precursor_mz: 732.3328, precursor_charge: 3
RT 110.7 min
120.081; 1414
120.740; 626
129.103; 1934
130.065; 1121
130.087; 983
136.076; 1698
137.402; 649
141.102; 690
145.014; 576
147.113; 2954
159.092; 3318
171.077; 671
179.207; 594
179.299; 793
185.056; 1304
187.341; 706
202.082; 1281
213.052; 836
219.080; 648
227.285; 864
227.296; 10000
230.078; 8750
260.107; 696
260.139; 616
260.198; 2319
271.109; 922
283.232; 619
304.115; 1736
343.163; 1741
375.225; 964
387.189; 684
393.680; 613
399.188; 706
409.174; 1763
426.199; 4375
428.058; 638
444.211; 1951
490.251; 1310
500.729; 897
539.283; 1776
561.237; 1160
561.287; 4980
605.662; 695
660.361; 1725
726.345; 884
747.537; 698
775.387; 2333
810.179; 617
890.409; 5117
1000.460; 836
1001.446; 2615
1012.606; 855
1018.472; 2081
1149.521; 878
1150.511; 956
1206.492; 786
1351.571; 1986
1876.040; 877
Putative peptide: DNLTLWTSDMQDDVADDIK 99%
Molecular formula: C92H143N23O37S
Error: +1.4 ppm
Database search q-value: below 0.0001
Precursor neutral mass: 2193.977 Da
Order taken from the database: D1-N2, L5-T7, S8-D9
Fragment ions:
129.103 → y(1)-H2O
130.087 → y(1)-NH3
147.113 → y(1)
159.092 → immonium W
202.082 → a(2)
213.052 → b(2)-NH3
230.078 → b(2)
260.107 → int(MQ)
260.198 → y(2)
304.115 → int(TSD)
343.163 → b(3)
375.225 → y(3)
426.199 → b(4)-H2O
444.211 → b(4)
490.251 → y(4)
500.729 → y(9)-H2O^2+
539.283 → b(5)-H2O
561.287 → y(5)
660.361 → y(6)
726.345 → b(6)-NH3
775.387 → y(7)
890.409 → y(8)
1000.460 → y(9)-H2O
1001.446 → y(9)-NH3
1018.472 → y(9)
1149.521 → y(10)
1351.571 → y(12)

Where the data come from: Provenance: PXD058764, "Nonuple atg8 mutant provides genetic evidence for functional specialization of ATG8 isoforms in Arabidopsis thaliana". The sample analysed here came from Arabidopsis thaliana. Protein digestion was performed with trypsin. For these measurements the instrument was Orbitrap Exploris 480 and fragmentation was done by HCD.